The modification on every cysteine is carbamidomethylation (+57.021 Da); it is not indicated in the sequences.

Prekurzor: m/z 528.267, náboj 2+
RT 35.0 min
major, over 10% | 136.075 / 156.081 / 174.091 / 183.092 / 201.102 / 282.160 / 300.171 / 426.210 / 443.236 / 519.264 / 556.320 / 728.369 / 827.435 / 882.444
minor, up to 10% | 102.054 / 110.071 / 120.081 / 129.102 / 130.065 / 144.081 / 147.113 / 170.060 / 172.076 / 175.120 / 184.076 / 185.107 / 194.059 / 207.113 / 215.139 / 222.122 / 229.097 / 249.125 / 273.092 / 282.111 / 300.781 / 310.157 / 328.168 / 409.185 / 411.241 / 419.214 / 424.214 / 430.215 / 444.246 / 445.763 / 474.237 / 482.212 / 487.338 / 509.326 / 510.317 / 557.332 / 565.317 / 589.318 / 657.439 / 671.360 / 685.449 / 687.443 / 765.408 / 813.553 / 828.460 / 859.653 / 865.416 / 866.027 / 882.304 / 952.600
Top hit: (ac)-WVGDLPNGR 99%
Modifications: acetylation on the N-terminus | Elemental formula: C47H70N14O14 | Calculated monoisotopic mass: 1054.5196 Da | Intensity explained: 40% | Bond coverage: 5 of 8 | Taxon: Homo sapiens | Observed mass: 1054.519 Da | Residues whose order the peaks leave open: G3-D4, P6-G8
Fragment assignments:
- 175.120: y1
- 443.236: y4
- 222.122: y4^2+
- 556.320: y5
- 728.369: y7
- 827.435: y8
- 229.097: b1
- 328.168: b2
- 426.210: y4-NH3
- 310.157: b2-H2O
- 201.102: a1
- 300.171: a2
- 519.264: p-H2O^2+

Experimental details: The sample analysed here came from Homo sapiens. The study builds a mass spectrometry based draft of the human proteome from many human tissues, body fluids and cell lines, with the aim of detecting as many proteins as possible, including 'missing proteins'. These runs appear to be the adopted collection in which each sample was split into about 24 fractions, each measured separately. Digestion enzyme: trypsin. Fragmentation method: HCD.